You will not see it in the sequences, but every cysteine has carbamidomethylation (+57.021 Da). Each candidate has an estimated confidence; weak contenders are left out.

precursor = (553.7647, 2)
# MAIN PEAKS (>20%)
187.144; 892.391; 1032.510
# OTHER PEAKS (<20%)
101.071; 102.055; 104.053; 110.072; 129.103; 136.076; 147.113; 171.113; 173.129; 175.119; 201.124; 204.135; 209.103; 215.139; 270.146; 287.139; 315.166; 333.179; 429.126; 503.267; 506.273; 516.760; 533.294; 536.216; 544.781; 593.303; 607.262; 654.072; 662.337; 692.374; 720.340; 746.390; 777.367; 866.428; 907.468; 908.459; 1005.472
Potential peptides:
- TLDDESIEGK, high, 99%
Theoretical neutral mass: 1105.5139 Da
Share of listed intensity explained: 57%
Cleavages seen: 8 of 9
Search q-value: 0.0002
Protein match: LPS-assembly lipoprotein LptE (lptE, Q9KTE8)
Measured neutral mass: 1105.515 Da
Order not shown by the fragments: S6-I7
Identified fragments:
imm E: 102.06
y1-H2O+: 129.10
y1+: 147.11
internal SI-CO: 173.13
a2+: 187.14
internal SI: 201.12
y2+: 204.14
b2+: 215.14
y3-H2O+: 315.17
y3+: 333.18
y5+: 533.29
y6+: 662.34
y7+: 777.37
y8+: 892.39
y9+: 1005.47

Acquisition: Sample species: Vibrio cholerae O1 biovar El Tor str. N16961. Sample conditions: strain: N16961; material: membrane fraction; fraction: gel band 10. Digested with trypsin. Spectra were acquired on Orbitrap Fusion Lumos.